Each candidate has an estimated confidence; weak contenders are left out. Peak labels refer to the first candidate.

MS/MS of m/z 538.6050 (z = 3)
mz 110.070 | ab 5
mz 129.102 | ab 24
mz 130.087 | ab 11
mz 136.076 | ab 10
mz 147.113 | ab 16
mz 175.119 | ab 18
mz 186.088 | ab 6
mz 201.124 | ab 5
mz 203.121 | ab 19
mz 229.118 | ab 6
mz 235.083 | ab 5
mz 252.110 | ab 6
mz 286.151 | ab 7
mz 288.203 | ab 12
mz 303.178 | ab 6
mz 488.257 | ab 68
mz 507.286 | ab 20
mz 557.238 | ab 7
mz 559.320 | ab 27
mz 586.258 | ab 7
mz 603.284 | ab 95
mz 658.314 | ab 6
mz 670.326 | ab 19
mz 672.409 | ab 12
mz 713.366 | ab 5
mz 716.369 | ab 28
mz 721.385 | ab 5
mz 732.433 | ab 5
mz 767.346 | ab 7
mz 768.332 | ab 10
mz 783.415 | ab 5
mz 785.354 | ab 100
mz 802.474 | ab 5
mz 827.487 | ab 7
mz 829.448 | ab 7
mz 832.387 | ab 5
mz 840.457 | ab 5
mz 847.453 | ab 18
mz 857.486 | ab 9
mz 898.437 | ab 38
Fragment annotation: 175.119 is y1+ +R | 303.178 is y2+ +Q | 488.257 is y4+ +GQ | 603.284 is y5+ +D | 716.369 is y6+ +I | 829.448 is y7+ +I | 721.385 is y12++ | 557.238 is b5+ | 670.326 is b6+ +L | 785.354 is b7+ +D | 898.437 is b8+ +I | 286.151 is y2-NH3+ | 586.258 is y5-NH3+ | 767.346 is b7-H2O+ | 768.332 is b7-NH3+ | 186.088 is internal GQ | 201.124 is internal LD-CO | 229.118 is internal LD
Proposed peptides:
#1 DGNNRLDIIDGQQR: 99%
Modified residues: none
Share of listed intensity explained: 65%
Backbone bonds with an ion: 9 of 13
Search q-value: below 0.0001
Source protein: DUF262 domain-containing protein (HCBAA847_0288, A0AAI8ML04)
Taxon: Helicobacter cinaedi
Observed mass: 1612.793 Da

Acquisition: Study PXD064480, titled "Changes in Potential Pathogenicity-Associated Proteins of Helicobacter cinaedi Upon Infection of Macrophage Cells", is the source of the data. The specimen is from Helicobacter cinaedi CCUG 18818 = ATCC BAA-847. Recorded for this sample: strain: ATCC BAA-847. The protease used was trypsin. MS instrument: Q Exactive HF.